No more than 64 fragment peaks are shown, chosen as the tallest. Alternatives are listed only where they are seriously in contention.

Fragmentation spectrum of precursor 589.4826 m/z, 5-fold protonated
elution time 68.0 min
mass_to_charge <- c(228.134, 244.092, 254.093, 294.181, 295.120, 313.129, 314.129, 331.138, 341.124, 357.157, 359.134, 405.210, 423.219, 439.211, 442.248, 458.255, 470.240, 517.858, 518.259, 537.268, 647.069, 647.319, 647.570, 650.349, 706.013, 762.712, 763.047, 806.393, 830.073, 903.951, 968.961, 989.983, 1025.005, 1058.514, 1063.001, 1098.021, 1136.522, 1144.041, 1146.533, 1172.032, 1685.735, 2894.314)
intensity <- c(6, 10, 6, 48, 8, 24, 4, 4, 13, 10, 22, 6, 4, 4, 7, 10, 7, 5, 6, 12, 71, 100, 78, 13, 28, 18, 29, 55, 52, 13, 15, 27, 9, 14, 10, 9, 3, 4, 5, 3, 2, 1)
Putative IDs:
* DGWPAMGIHGDKSQQERDWVLNEFK, probability 0.90
Chemical formula: C130H191N37O40S
Monoisotopic mass: 2942.3770 Da
Error: -0.1 ppm
Matched intensity: 52%
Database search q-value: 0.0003
From protein: Probable ATP-dependent RNA helicase DDX5 (Ddx5, Q61656)
Location: 364-388
Observed mass: 2942.377 Da
Labelled peaks: {"228.13": "int(LN)", "244.09": "int(NE)", "294.18": "y2", "331.14": "a3", "341.12": "b3-H2O", "357.16": "int(PAMG)", "359.13": "b3", "405.21": "y3-H2O", "423.22": "y3", "439.21": "int(MGIH)", "470.24": "int(PAMGI)", "517.86": "y22^5", "537.27": "y4", "650.35": "y5", "706.01": "y17+++", "762.71": "y19+++", "763.05": "y19+++ 13C", "806.39": "y20+++", "830.07": "y21+++", "903.95": "y14++", "989.98": "y16++", "1058.51": "y17++"}

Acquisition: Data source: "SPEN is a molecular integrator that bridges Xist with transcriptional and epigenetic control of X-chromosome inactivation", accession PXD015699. The sample is from Mus musculus. The sample: material: nuclear extract; extract: GFP-trap immunoprecipitate. The proteins underwent trypsin digestion. Spectra from Q Exactive HF-X, fragmentation method HCD.